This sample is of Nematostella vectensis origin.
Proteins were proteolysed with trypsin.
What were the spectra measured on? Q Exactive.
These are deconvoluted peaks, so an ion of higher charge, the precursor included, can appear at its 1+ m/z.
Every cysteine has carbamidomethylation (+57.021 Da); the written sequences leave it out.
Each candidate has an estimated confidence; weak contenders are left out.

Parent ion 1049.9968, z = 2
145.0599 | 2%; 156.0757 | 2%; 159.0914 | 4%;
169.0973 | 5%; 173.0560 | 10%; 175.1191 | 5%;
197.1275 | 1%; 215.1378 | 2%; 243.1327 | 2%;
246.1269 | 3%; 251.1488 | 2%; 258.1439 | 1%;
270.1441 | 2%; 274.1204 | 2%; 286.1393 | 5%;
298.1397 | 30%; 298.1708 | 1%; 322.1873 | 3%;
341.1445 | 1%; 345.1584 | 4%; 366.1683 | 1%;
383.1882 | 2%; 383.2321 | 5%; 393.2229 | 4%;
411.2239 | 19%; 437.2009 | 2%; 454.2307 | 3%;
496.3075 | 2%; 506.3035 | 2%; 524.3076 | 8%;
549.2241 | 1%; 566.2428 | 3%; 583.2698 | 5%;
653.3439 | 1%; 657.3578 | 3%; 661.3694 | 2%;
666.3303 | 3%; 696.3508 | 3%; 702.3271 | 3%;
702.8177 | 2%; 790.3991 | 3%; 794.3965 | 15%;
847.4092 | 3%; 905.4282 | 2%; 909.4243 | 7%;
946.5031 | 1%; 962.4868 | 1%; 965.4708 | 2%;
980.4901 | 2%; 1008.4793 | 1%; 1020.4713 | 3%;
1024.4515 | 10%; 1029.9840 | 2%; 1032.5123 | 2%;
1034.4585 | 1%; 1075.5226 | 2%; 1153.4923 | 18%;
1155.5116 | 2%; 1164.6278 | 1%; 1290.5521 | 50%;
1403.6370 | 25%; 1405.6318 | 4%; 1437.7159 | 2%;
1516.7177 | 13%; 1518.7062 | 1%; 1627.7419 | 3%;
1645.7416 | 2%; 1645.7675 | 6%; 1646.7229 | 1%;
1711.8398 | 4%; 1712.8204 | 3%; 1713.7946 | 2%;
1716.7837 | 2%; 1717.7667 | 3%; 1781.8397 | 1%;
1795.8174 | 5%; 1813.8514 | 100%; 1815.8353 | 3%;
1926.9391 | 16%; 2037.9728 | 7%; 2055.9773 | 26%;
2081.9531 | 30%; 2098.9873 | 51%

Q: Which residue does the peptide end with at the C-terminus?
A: R, arginine.

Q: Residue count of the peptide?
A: 17 residues in total.

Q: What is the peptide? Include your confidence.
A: [+43.0058]-EIPAEILHEDDQCLAFR
P(correct): 90%

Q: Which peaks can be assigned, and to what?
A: y15 (1813.8514) | parent (2098.9873) | y10 (1290.5521) | int(PAE) (298.1397) | y11 (1403.6370) | int(IPAE) (411.2239) | y9 (1153.4923) | y16 (1926.9391) | y6 (794.3965) | y12 (1516.7177) | b1 (173.0560) | y8 (1024.4515) | int(PAEIL) (524.3076) | y7 (909.4243) | y13 (1645.7675) | y1 (175.1191) | int(PA) (169.0973) | y15-H2O (1795.8174) | b5 (583.2698) | b2 (286.1393) | int(CLA) (345.1584) | y3 (393.2229) | y13-H2O (1627.7419) | int(CL-CO) (246.1269) | y11 2+ (702.3271) | y2 (322.1873) | b4 (454.2307) | b6 (696.3508) | y5 (666.3303) | int(PAEILH) (661.3694) | int(EI-CO) (215.1378) | y14 (1716.7837) | int(EI) (243.1327) | a1 (145.0599) | int(CL) (274.1204) | b3 (383.1882) | int(LH) (251.1488) | y4 (506.3035) | b9 (1075.5226) | a2 (258.1439) | b8 (946.5031)

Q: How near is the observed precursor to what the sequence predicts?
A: 0.0 ppm, based on a calculated m/z of 1049.9968.

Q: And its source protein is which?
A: HIT domain-containing protein (NEMVEDRAFT_v1g231092, A7SX81), residues 15 to 31.

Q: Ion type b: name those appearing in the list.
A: b1, b2, b3, b4, b5, b6, b8 and b9.

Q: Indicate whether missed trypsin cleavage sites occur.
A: Missed sites: 0.